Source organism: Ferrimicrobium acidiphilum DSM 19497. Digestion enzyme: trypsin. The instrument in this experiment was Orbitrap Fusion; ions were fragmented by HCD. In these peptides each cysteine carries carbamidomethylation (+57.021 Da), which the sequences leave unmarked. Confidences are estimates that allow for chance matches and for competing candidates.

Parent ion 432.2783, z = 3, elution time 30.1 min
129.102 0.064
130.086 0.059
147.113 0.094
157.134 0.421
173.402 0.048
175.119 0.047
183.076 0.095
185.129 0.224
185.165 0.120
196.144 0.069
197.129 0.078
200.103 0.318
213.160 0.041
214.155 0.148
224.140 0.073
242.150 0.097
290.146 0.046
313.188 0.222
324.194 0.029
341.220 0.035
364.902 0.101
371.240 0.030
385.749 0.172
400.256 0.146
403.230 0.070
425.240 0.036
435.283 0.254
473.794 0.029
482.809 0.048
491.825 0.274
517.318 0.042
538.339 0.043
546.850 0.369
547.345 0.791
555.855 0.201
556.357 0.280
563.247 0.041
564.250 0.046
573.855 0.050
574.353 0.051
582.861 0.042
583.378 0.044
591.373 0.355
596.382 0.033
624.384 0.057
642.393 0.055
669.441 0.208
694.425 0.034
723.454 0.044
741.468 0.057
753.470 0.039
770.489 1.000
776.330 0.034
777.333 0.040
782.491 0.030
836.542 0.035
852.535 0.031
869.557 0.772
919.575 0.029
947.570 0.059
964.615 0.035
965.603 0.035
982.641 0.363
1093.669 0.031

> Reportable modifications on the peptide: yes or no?
No, there is none to report.

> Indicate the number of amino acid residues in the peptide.
It has 12 residues.

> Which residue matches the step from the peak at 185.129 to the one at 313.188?
The match is glutamine (Q): gap 128.059, residue mass 128.059.

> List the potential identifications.
LAQLVTIRPGVK (confidence 99%)

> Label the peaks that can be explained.
y1-H2O 129.102, y1-NH3 130.086, y1 147.113, a2 157.134, b2 185.129, int(LV-CO) 185.165, int(AQ) 200.103, int(LV) 213.160, int(QL-CO) 214.155, int(QL) 242.150, b3 313.188, int(QLV) 341.220, int(TIR) 371.240, y7^2+ 385.749, y4 400.256, y8^2+ 435.283, y9^2+ 491.825, y10-H2O^2+ 546.850, y10-NH3^2+ 547.345, y10^2+ 555.855, y5 556.357, y11-NH3^2+ 582.861, y11^2+ 591.373, y6 669.441, y7-NH3 753.470, y7 770.489, y8-NH3 852.535, y8 869.557, y9 982.641, y10-NH3 1093.669

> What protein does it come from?
HicB-like antitoxin of toxin-antitoxin system domain-containing protein (FEAC_13930, A0A0D8FUV5), residues 54 to 65.

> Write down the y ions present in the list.
y1, y4, y5, y6, y7, y8, y9, y10 and y11.